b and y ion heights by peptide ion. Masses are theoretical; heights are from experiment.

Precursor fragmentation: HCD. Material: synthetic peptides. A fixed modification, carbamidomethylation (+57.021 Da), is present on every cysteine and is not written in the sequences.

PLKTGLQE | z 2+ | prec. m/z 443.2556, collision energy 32
148.06 -> 1.000 y1+, 211.14 -> 0.250 b2+, 276.12 -> 0.170 y2+,
305.70 -> 0.130 b6++, 339.24 -> 0.210 b3+, 389.20 -> 0.220 y3+,
547.27 -> 0.130 y5+, 610.39 -> 0.170 b6+, 675.37 -> 0.730 y6+,
788.45 -> 0.550 y7+

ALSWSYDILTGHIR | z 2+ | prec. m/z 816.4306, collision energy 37
175.12 -> 0.300 y1+, 185.13 -> 0.380 b2+, 272.16 -> 0.170 b3+,
288.20 -> 0.090 y2+, 425.26 -> 0.100 y3+, 482.28 -> 0.310 y4+,
583.33 -> 0.460 y5+, 696.42 -> 0.600 y6+, 809.50 -> 0.720 y7+,
924.53 -> 0.630 y8+, 1087.59 -> 0.560 y9+, 1174.62 -> 1.000 y10+,
1360.70 -> 0.130 y11+, 1447.73 -> 0.200 y12+

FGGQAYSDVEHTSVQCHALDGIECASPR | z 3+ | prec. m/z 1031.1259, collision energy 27
390.18 -> 0.143 b4+, 461.21 -> 0.286 b5+, 624.28 -> 0.143 b6+,
889.42 -> 0.714 y8+, 900.41 -> 0.286 y16++, 950.94 -> 0.286 y17++,
952.41 -> 0.143 b17++, 987.92 -> 0.286 b18++, 1004.45 -> 0.428 y9+,
1019.47 -> 0.428 y18++, 1044.47 -> 0.143 b19++, 1083.99 -> 0.428 y19++,
1101.98 -> 0.428 b20++, 1117.53 -> 0.428 y10+, 1133.52 -> 0.143 y20++,
1188.57 -> 0.286 y11+, 1191.03 -> 0.286 y21++, 1191.51 -> 0.286 b11+,
1234.55 -> 1.000 y22++, 1316.08 -> 0.571 y23++, 1351.60 -> 0.428 y24++

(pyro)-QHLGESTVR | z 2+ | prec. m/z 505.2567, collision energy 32
175.12 -> 0.070 y1+, 249.10 -> 1.000 b2+, 274.19 -> 0.020 y2+,
362.18 -> 0.220 b3+, 375.24 -> 0.030 y3+, 419.20 -> 0.070 b4+,
449.74 -> 0.030 y8++, 462.27 -> 0.200 y4+, 548.25 -> 0.070 b5+,
591.31 -> 0.090 y5+, 648.33 -> 0.750 y6+, 761.42 -> 0.430 y7+

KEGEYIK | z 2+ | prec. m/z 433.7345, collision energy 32
147.11 -> 0.905 y1+, 258.14 -> 0.127 b2+, 260.20 -> 0.286 y2+,
423.26 -> 0.175 y3+, 444.21 -> 0.111 b4+, 607.27 -> 0.302 b5+,
609.32 -> 0.619 y5+, 720.36 -> 0.317 b6+, 738.37 -> 1.000 y6+

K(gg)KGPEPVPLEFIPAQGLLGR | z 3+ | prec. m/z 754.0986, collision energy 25
232.14 -> 0.010 y2+, 371.24 -> 0.010 b2+, 376.21 -> 0.020 b6++,
406.24 -> 0.230 y8++, 425.74 -> 0.040 b7++, 462.78 -> 0.030 y9++,
474.27 -> 0.020 b8++, 515.33 -> 0.030 y5+, 530.81 -> 0.050 b9++,
595.33 -> 0.160 b10++, 643.39 -> 0.030 y6+, 654.36 -> 0.020 b5+,
668.87 -> 0.380 b11++, 705.91 -> 0.180 y13++, 714.43 -> 0.030 y7+,
725.41 -> 0.650 b12++, 773.94 -> 0.020 b13++, 811.48 -> 1.000 y8+,
850.48 -> 0.290 b7+, 873.48 -> 0.020 b15++, 924.56 -> 0.070 y9+,
1015.08 -> 0.010 b18++, 1060.61 -> 0.010 b9+, 1071.63 -> 0.080 y10+,
1189.66 -> 0.020 b10+, 1200.67 -> 0.040 y11+, 1313.76 -> 0.010 y12+,
1336.73 -> 0.030 b11+, 1410.81 -> 0.030 y13+, 1449.81 -> 0.060 b12+

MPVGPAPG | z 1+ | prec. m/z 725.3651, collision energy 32
173.09 -> 1.000 y2+, 229.10 -> 0.090 b2+, 244.13 -> 0.070 y3+,
328.17 -> 0.190 b3+, 341.18 -> 0.140 y4+, 385.19 -> 0.160 b4+,
398.20 -> 0.220 y5+, 482.24 -> 0.050 b5+, 497.27 -> 0.010 y6+,
553.28 -> 0.380 b6+, 594.32 -> 0.170 y7+